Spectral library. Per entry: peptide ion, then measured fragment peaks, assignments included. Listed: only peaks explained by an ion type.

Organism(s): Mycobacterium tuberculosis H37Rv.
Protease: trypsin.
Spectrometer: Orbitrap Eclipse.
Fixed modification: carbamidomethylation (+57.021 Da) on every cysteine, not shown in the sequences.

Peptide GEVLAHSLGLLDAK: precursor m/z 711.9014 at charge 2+
110.071 105 imm. H
129.102 166 y1-H2O
147.113 167 y1
159.076 95 a2
187.071 175 b2
201.123 526 y2-NH3
218.150 284 y2
286.139 335 b3
316.150 1000 y3-NH3
333.177 103 y3
399.220 93 b4
470.261 95 b5
477.278 161 y9++
569.334 158 y11++
607.312 148 b6
616.370 116 y6
618.867 132 y12++
729.452 127 y7
807.437 183 b8
816.484 272 y8
953.540 358 y9
1024.574 348 y10
Match probability: 99%